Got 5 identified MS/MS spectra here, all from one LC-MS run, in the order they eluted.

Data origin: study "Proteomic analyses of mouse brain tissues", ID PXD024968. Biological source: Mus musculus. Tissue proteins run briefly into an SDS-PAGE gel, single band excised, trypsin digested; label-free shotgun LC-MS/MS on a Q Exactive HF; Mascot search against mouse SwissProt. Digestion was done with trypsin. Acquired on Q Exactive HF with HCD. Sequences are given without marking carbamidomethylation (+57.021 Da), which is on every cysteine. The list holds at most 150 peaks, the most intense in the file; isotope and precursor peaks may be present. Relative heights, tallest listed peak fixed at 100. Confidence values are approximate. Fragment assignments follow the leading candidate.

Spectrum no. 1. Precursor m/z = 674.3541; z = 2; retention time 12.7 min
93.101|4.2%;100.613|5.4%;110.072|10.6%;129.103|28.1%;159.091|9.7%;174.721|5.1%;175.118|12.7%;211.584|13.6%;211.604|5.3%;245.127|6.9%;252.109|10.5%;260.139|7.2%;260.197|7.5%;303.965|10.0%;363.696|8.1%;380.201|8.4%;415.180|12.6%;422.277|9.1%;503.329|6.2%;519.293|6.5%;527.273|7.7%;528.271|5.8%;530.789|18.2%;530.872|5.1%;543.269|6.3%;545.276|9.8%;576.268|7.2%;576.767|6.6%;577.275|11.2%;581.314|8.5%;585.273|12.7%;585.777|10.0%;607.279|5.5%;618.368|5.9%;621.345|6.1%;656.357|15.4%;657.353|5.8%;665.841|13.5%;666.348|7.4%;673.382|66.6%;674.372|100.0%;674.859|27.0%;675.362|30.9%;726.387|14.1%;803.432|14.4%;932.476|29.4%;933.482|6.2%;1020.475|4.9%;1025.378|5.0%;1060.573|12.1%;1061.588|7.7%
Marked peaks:
175.118 → y1 +R
503.329 → y4 +ISK
803.432 → y7 +GQD
932.476 → y8 +E
1060.573 → y9 +K
530.789 → y9^2
581.314 → y10^2 +T
545.276 → b4
260.139 → a2
665.841 → p-NH3^2
159.091 → imm(W)
666.348 → p-NH3^2 isotope
933.482 → y8 isotope
Call: WTKEGQDISKR
Probability correct: 0.99
Precursor mass error: -0.5 ppm
Order not shown by the fragments: G5-D7, I8-K10

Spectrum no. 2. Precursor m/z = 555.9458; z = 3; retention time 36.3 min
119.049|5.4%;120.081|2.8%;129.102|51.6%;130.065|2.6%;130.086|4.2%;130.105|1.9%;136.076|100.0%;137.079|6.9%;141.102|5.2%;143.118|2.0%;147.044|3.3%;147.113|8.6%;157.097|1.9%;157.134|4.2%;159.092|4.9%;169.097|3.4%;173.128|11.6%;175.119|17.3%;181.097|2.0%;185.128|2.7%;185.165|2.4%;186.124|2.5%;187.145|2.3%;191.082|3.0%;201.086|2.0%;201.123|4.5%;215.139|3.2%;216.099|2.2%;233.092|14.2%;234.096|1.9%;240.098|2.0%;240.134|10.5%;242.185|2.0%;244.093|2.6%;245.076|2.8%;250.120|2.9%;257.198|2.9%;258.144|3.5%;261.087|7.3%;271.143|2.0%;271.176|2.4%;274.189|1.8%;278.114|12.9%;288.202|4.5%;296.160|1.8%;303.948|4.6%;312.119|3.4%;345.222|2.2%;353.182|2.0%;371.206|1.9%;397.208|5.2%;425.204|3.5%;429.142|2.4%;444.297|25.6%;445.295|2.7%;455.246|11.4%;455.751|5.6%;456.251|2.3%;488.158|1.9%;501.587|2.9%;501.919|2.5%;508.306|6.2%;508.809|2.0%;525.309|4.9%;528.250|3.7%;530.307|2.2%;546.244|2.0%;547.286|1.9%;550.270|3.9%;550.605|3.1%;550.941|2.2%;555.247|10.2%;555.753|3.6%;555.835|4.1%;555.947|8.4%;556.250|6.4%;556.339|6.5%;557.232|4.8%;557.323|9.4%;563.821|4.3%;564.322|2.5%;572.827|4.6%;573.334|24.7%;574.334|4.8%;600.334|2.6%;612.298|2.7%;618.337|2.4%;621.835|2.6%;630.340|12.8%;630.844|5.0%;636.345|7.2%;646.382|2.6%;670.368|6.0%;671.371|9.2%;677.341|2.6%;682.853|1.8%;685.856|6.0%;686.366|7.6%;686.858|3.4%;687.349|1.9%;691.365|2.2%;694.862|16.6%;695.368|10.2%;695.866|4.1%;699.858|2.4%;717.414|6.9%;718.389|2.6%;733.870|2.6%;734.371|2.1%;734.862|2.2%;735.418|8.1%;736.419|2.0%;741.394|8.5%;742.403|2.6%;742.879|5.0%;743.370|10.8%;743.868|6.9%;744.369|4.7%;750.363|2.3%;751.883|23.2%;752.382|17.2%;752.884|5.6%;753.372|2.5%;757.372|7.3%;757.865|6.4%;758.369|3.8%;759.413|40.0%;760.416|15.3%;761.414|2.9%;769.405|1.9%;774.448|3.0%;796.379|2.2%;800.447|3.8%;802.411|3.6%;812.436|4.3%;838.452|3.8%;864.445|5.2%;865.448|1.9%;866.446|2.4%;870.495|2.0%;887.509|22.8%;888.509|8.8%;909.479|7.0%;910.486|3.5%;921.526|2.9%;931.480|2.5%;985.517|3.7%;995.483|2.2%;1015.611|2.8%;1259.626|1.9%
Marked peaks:
175.119 → y1 +R
288.202 → y2 +L
444.297 → y4 +GV
573.334 → y5 +E
759.413 → y6 +W
887.509 → y7 +K
1015.611 → y8 +K
508.306 → y8^2
572.827 → y9^2 +E
630.340 → y10^2 +D
694.862 → y11^2 +E
751.883 → y12^2 +N
501.587 → y12^3
278.114 → b2 +YN
271.176 → y2-NH3
371.206 → y6-H2O^2
563.821 → y9-H2O^2
685.856 → y11-H2O^2
742.879 → y12-H2O^2
743.370 → y12-NH3^2
261.087 → b2-NH3
250.120 → a2
550.270 → p-NH3^3
555.947 → p^3
129.102 → int(GV-CO)
157.097 → int(GV)
216.099 → int(NE-CO)
240.134 → int(EK-H2O)
244.093 → int(NE)
245.076 → int(ED)
257.198 → int(KK)
258.144 → int(EK)
136.076 → imm(Y)
159.092 → imm(W)
130.105 → int(GV-CO) isotope
137.079 → imm(Y) isotope
501.919 → y12^3 isotope
508.809 → y8^2 isotope
550.605 → p-NH3^3 isotope
550.941 → p-NH3^3 2nd isotope
564.322 → y9-H2O^2 isotope
574.334 → y5 isotope
630.844 → y10^2 isotope
695.368 → y11^2 isotope
695.866 → y11^2 2nd isotope
743.868 → y12-NH3^2 isotope
744.369 → y12-NH3^2 2nd isotope
752.382 → y12^2 isotope
752.884 → y12^2 2nd isotope
760.416 → y6 isotope
761.414 → y6 2nd isotope
888.509 → y7 isotope
Call: YNEDEKKWEGVLR
Probability correct: 0.99
Precursor mass error: -0.2 ppm
Order not shown by the fragments: G10-V11
Likely co-fragmented peptide: KAITDAAMM(ox)AEELKK (3+, m/z 555.96): y1 147.113, b6 600.334, b7 671.371, y6 717.414, b8 802.411, y7 864.445, y8 995.483

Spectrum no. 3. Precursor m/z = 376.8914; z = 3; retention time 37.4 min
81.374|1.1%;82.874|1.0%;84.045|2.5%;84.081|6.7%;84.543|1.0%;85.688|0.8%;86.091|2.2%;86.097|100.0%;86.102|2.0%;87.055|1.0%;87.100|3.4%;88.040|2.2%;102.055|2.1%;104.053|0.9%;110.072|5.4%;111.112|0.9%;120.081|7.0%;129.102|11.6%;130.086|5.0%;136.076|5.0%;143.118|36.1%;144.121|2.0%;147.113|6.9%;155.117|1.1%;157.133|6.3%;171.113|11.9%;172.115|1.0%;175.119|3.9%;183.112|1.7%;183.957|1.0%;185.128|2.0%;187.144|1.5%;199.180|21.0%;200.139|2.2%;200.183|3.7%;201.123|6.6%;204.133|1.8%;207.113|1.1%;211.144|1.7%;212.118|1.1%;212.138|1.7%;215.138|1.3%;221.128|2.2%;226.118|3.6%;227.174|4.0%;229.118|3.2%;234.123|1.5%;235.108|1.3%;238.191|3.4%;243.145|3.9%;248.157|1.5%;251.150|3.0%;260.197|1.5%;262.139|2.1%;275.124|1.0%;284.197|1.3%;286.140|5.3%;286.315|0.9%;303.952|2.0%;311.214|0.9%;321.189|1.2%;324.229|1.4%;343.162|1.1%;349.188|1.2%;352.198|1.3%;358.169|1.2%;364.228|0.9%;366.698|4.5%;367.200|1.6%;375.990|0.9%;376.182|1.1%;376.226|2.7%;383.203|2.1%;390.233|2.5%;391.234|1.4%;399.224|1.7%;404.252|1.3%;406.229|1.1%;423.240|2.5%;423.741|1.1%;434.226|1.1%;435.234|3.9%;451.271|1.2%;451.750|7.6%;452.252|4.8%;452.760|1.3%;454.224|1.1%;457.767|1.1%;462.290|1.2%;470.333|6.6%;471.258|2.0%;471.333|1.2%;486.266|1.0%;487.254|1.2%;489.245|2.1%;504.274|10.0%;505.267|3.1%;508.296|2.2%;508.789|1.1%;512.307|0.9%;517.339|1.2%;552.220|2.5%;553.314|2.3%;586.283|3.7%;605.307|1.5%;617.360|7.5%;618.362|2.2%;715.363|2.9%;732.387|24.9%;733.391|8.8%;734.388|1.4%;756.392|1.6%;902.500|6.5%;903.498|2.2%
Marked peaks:
147.113 → y1 +K
262.139 → y2 +D
390.233 → y3 +K
504.274 → y4 +N
617.360 → y5 +I
732.387 → y6 +D
366.698 → y6^2
423.240 → y7^2 +I
902.500 → y8 +G
451.750 → y8^2
508.296 → y9^2 +I
227.174 → b2 +II
284.197 → b3 +G
512.307 → b5 +ID
129.102 → y1-H2O
130.086 → y1-NH3
486.266 → y4-H2O
487.254 → y4-NH3
715.363 → y6-NH3
199.180 → a2
143.118 → int(IG-CO)
171.113 → int(IG)
201.123 → int(ID-CO)
229.118 → int(ID)
243.145 → int(NK)
286.140 → int(GID)
343.162 → int(DIN)
358.169 → int(NKD)
399.224 → int(IGID)
471.258 → int(DINK)
84.081 → imm(K-NH3)
86.097 → imm(L/I)
87.055 → imm(N)
88.040 → imm(D)
87.100 → imm(L/I) isotope
144.121 → int(IG-CO) isotope
172.115 → int(IG) isotope
200.183 → a2 isotope
367.200 → y6^2 isotope
391.234 → y3 isotope
423.741 → y7^2 isotope
452.252 → y8^2 isotope
618.362 → y5 isotope
733.391 → y6 isotope
734.388 → y6 2nd isotope
903.498 → y8 isotope
Call: IIGIDINKDK
Probability correct: 0.99
Precursor mass error: -2.3 ppm
Order not shown by the fragments: none

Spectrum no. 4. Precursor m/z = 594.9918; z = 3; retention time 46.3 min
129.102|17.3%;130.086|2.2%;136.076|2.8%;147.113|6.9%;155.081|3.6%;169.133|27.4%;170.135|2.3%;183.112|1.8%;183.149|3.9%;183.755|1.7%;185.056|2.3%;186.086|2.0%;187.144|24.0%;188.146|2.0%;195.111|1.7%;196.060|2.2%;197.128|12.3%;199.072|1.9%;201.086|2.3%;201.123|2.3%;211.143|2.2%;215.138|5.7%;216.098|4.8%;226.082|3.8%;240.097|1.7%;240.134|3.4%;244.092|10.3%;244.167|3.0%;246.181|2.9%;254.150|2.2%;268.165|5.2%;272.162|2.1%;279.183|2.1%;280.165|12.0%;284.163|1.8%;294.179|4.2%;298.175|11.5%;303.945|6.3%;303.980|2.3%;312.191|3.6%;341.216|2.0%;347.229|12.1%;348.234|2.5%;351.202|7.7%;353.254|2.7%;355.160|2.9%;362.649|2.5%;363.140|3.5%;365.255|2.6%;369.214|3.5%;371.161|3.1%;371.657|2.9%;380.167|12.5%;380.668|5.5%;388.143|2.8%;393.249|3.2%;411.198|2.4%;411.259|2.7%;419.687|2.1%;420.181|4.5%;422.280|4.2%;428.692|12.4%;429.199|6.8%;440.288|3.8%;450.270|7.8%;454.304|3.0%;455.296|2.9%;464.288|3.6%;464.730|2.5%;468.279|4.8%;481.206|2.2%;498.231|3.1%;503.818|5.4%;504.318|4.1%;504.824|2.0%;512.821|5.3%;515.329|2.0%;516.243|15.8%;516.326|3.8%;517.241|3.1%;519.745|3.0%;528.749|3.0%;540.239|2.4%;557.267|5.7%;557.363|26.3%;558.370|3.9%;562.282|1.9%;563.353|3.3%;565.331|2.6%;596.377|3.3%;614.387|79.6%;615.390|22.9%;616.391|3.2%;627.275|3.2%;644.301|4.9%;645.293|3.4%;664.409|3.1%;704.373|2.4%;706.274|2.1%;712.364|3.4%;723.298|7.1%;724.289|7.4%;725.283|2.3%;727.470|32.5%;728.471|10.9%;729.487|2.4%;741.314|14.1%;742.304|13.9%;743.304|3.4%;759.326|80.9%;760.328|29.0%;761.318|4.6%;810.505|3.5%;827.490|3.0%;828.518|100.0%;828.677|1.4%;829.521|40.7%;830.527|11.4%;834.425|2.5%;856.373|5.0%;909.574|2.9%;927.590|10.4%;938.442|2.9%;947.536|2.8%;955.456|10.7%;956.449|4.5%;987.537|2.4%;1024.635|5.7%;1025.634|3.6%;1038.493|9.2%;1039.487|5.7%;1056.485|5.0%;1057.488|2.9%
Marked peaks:
147.113 → y1 +K
246.181 → y2 +V
347.229 → y3 +T
557.363 → y5 +PL
279.183 → y5^2
614.387 → y6 +G
727.470 → y7 +I
828.518 → y8 +T
927.590 → y9 +V
1024.635 → y10 +P
512.821 → y10^2
244.092 → b2 +NE
557.267 → b5 +KGQ
644.301 → b6 +S
759.326 → b7 +D
380.167 → b7^2
856.373 → b8 +P
428.692 → b8^2
955.456 → b9 +V
1056.485 → b10 +T
528.749 → b10^2
129.102 → y1-H2O
130.086 → y1-NH3
810.505 → y8-H2O
909.574 → y9-H2O
455.296 → y9-H2O^2
503.818 → y10-H2O^2
226.082 → b2-H2O
355.160 → b3-NH3
411.198 → b4-H2O
540.239 → b5-NH3
627.275 → b6-NH3
741.314 → b7-H2O
742.304 → b7-NH3
371.161 → b7-H2O^2
371.657 → b7-NH3^2
419.687 → b8-H2O^2
420.181 → b8-NH3^2
1038.493 → b10-H2O
519.745 → b10-H2O^2
216.098 → a2
155.081 → int(GP)
169.133 → int(PV-CO)
183.112 → int(VT-H2O)
183.149 → int(PL-CO)
186.086 → int(GQ)
187.144 → int(TI-CO)
197.128 → int(PV)
201.123 → int(VT)
211.143 → int(PL)
215.138 → int(TI)
254.150 → int(TIG-H2O)
268.165 → int(IGP)
272.162 → int(TIG)
280.165 → int(PVT-H2O)
294.179 → int(PLT-H2O)
298.175 → int(PVT)
312.191 → int(PLT)
369.214 → int(TIGP)
388.143 → int(GQSD)
411.259 → int(PVTI)
468.279 → int(PVTIG)
565.331 → int(PVTIGP)
170.135 → int(PV-CO) isotope
188.146 → int(TI-CO) isotope
348.234 → y3 isotope
380.668 → b7^2 isotope
504.318 → y10-H2O^2 isotope
504.824 → y10-H2O^2 2nd isotope
558.370 → y5 isotope
615.390 → y6 isotope
616.391 → y6 2nd isotope
728.471 → y7 isotope
743.304 → b7-NH3 isotope
760.328 → b7 isotope
829.521 → y8 isotope
830.527 → y8 2nd isotope
1025.634 → y10 isotope
1057.488 → b10 isotope
Call: NEKGQSDPVTIGPLTVK
Probability correct: 0.99
Precursor mass error: +0.7 ppm
Order not shown by the fragments: N1-E2, K3-Q5, P13-L14

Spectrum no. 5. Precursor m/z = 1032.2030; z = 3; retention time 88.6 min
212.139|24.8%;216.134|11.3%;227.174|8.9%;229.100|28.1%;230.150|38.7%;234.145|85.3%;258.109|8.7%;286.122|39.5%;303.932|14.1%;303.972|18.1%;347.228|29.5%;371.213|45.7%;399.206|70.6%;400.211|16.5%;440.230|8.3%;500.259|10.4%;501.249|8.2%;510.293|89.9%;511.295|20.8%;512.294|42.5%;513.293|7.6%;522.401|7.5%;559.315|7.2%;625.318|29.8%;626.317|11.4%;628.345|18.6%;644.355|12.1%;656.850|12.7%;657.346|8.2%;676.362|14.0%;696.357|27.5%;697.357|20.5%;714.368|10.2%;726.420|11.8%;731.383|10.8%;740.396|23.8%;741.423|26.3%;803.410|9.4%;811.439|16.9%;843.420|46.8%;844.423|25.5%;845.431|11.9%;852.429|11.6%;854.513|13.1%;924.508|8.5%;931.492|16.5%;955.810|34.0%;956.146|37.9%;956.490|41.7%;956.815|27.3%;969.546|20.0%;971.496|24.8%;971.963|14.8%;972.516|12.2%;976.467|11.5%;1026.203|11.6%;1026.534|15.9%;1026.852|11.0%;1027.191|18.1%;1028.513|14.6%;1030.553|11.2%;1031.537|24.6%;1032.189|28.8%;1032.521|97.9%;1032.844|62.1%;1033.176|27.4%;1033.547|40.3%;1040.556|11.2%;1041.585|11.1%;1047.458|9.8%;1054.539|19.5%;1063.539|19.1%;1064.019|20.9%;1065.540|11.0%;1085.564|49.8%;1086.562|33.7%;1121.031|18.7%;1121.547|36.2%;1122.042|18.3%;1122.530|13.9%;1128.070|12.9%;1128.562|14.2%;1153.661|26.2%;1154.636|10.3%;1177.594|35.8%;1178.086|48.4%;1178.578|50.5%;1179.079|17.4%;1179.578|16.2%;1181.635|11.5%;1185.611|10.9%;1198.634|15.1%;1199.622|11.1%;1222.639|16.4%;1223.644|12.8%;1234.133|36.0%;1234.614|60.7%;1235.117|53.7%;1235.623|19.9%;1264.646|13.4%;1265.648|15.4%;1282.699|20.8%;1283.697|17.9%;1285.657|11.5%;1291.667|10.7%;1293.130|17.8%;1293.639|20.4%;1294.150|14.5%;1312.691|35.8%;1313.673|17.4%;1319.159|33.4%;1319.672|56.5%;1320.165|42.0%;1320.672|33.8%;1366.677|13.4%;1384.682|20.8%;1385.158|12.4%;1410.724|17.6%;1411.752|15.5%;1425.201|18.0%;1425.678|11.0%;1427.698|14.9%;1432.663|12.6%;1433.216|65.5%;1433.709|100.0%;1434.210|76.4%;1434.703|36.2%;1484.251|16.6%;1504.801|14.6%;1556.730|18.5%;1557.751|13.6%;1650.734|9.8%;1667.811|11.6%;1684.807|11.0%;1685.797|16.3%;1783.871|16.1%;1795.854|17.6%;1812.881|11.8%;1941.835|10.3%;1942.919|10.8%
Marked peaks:
234.145 → y2 +SK
347.228 → y3 +I
510.293 → y4 +Y
625.318 → y5 +D
696.357 → y6 +A
843.420 → y7 +F
1085.564 → y9 +NK
1198.634 → y10 +I
1312.691 → y11 +N
656.850 → y11^2
1427.698 → y12 +D
714.368 → y12^2
1556.730 → y13 +E
1684.807 → y14 +Q
1812.881 → y15 +Q
1063.539 → y18^2 +ALE
1121.031 → y19^2 +D
1177.594 → y20^2 +L
1234.133 → y21^2 +I
1319.159 → y23^2 +GI
1384.682 → y24^2 +M
1433.216 → y25^2 +P
955.810 → y25^3
230.150 → b2 +KT
628.345 → b6
741.423 → b7 +I
371.213 → b7^2
854.513 → b8 +L
969.546 → b9 +D
1153.661 → b11 +AL
1282.699 → b12 +E
1293.130 → b23^2
216.134 → y2-H2O
1181.635 → y10-NH3
1667.811 → y14-NH3
1795.854 → y15-NH3
1054.539 → y18-H2O^2
212.139 → b2-H2O
440.230 → b4-H2O
1026.203 → p-H2O^3
1032.189 → p^3
227.174 → int(II)
229.100 → int(PM)
258.109 → int(EQ)
286.122 → int(PMG)
399.206 → int(PMGI)
400.211 → int(PMGI) isotope
511.295 → y4 isotope
626.317 → y5 isotope
657.346 → y11^2 isotope
697.357 → y6 isotope
844.423 → y7 isotope
845.431 → y7 2nd isotope
956.146 → y25^3 isotope
1026.534 → p-H2O^3 isotope
1032.521 → p^3 isotope
1086.562 → y9 isotope
1178.086 → y20^2 isotope
1283.697 → b12 isotope
1293.639 → b23^2 isotope
1294.150 → b23^2 2nd isotope
1319.672 → y23^2 isotope
1320.165 → y23^2 2nd isotope
1320.672 → y23^2 3rd isotope
1433.709 → y25^2 isotope
1434.210 → y25^2 2nd isotope
1434.703 → y25^2 3rd isotope
1685.797 → y14 isotope
Call: KTPMGIILDALEQQEDNINKFADYISK
Probability correct: 0.90
Precursor mass error: +5.8 ppm
Order not shown by the fragments: K1-T2, G5-I6, A10-L11, N19-K20, S26-K27